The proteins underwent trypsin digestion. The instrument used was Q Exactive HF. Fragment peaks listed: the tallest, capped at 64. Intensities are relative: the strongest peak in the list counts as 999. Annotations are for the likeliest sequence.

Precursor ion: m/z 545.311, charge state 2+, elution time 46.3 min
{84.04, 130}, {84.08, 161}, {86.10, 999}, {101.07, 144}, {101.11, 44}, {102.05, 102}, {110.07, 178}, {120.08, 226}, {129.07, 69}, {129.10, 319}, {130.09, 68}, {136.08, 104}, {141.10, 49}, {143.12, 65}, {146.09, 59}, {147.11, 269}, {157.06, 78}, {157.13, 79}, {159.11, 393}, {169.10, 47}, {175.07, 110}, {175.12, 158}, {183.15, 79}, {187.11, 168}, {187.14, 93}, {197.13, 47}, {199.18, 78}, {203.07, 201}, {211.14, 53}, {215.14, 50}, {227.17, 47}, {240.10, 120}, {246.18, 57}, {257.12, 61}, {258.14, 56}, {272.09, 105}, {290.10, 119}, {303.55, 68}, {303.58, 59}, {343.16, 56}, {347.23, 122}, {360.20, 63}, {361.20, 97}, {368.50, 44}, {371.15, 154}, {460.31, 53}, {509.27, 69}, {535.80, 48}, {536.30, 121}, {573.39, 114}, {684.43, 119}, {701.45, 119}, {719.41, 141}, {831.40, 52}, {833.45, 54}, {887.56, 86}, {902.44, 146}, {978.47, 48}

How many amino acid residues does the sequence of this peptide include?
Peptide length = 10 residues.

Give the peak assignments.
86.10 = imm. L/I, 159.11 = internal-SV-CO, 129.10 = y_1-H2O+, 147.11 = y_1+, 203.07 = b_2+, 187.11 = internal-SV, 84.08 = imm. K-NH3, 371.15 = b_4-H2O+, 101.07 = imm. Q, 84.04 = imm. Q-NH3, 347.23 = y_3+, 536.30 = p-H2O++, 701.45 = y_6+, 684.43 = y_6-NH3+, 290.10 = b_3+, 573.39 = y_5+, 175.07 = a_2+, 272.09 = b_3-H2O+, 187.14 = internal-LT-CO, 887.56 = y_8+, 199.18 = internal-LL-CO, 130.09 = y_1-NH3+, 246.18 = y_2+, 460.31 = y_4+, 215.14 = internal-LT, 169.10 = internal-SV-H2O, 197.13 = internal-LT-H2O, 227.17 = internal-LL, 101.11 = imm. K

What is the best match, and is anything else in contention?
SDSVQLLTVK - confident

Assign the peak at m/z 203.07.
m/z 203.07 corresponds to b_2+, i.e. the first 2 residues (SD), charge 1+.

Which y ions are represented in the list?
y1, y2, y3, y4, y5, y6 and y8.

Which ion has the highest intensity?
The ion imm. L/I gives the peak at m/z 86.10; it corresponds to the immonium ion of leucine or isoleucine.

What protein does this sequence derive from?
A-kinase anchoring protein 12 (AKAP12, A0A3Q1MSB2), residues 179 to 188.